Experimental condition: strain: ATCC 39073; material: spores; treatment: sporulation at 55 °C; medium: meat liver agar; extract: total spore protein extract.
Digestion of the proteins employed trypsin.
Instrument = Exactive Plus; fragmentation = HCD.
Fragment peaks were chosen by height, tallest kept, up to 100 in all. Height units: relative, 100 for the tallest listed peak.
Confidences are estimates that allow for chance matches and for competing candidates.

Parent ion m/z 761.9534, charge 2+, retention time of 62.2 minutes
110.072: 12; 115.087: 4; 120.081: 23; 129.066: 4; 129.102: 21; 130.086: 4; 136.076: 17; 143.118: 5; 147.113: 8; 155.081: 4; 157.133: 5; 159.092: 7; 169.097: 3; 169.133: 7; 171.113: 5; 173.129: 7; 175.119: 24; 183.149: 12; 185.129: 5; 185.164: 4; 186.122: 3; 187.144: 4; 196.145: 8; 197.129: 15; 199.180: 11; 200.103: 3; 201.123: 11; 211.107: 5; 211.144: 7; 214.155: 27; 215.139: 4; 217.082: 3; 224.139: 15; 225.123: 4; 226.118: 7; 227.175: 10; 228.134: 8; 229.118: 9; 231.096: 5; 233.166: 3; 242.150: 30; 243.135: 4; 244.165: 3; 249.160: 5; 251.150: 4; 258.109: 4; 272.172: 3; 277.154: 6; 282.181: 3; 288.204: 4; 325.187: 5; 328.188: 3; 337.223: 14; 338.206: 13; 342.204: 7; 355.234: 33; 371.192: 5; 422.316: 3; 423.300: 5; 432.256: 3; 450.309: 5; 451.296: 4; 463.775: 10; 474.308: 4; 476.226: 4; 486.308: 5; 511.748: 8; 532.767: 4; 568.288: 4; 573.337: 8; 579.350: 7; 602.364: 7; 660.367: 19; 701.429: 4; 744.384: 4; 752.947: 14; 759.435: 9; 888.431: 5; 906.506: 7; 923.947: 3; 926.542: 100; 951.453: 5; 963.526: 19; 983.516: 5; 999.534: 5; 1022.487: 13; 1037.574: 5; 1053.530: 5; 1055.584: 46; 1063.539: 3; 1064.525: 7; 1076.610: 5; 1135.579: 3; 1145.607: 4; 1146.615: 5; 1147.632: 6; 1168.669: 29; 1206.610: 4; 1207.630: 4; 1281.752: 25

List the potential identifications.
QLLIEPQVQSVLR
Certainty: 0.99

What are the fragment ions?
y8 926.542
y9 1055.584
b3 355.234
b2 242.150
y10 1168.669
a2 214.155
y11 1281.752
y1 175.119
b2-H2O 224.139
precursor-H2O^2 752.947
b3-H2O 337.223
b3-NH3 338.206
internal-LL-CO 199.180
y8^2 463.775
internal-LL 227.175
internal-QV 228.134
b5-H2O 579.350
internal-PQ 226.118
y5 602.364
b4-H2O 450.309
internal-PQV 325.187
y9-H2O 1037.574
y6 701.429
internal-IE-CO 215.139
y4 474.308
b4-NH3 451.296
internal-IE 243.135
y2 288.204
b2-NH3 225.123

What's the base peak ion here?
At m/z 926.542: y8, corresponding to the last 8 residues (PQVQSVLR), charge 1+.